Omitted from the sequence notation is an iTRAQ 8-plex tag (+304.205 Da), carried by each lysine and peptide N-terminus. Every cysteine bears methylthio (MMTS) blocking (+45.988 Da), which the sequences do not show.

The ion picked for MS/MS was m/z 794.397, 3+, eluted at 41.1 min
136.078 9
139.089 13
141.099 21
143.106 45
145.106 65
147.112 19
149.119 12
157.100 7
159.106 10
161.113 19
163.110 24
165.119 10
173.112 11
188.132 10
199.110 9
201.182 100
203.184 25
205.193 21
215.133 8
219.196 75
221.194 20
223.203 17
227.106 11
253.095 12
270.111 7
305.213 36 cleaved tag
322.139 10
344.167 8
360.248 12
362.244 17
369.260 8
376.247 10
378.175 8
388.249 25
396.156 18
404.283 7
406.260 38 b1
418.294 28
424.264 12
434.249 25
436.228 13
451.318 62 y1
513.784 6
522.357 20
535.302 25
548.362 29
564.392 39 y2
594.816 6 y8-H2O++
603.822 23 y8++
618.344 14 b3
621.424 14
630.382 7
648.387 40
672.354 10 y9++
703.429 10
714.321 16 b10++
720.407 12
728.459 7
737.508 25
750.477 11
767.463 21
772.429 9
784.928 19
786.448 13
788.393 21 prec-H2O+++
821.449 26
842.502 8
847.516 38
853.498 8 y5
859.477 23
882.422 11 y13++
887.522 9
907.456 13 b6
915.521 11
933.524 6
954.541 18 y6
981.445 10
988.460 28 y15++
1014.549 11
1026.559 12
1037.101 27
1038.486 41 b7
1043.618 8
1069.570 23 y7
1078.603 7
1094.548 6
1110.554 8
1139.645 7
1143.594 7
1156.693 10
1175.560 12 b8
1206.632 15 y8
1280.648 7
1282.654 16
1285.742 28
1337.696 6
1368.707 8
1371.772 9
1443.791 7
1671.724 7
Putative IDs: {"TPDMSAMHHDTSSDLK": "high, 99%"}
PTMs: only the fixed ones
Chemical formula: C85[13C]14H161N27[15N]2O34S2
Calculated mass: 2380.1613 Da
Bond coverage: 10 of 15
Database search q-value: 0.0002
Observed mass: 2380.169 Da

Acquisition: Species listed for the study: Lupinus albus and Lupinus mutabilis. Experimental condition: material: embryonic axes; time: 96 h in vitro culture; medium: Heller medium. Enzyme used for proteolysis: trypsin. Instrument used: Q Exactive.